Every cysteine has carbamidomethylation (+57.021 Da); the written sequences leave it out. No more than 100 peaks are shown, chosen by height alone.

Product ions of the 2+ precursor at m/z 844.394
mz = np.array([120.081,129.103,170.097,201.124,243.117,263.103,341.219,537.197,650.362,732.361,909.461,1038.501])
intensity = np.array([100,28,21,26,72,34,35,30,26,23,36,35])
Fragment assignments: y(5) = 650.362; y(7) +CV = 909.461; y(8) +E = 1038.501; b(4) = 537.197; VT internal = 201.124; FD internal = 263.103; imm(F) = 120.081
Proposed sequence: (-17.03)-QYFDIECVTLNFR
How sure: highly likely
Alternatives: nothing close
Modified residues: cyclisation to pyroglutamate on the N-terminus | Chemical formula: C77H110N18O23S | Calculated monoisotopic mass: 1686.7712 Da | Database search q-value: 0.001

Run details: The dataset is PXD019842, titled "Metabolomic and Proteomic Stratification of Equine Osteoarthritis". Sample origin: Equus caballus. Experimental condition: material: synovial fluid; extract: ProteoMiner depleted. Proteolysis: trypsin. Instrument for these spectra: Q Exactive.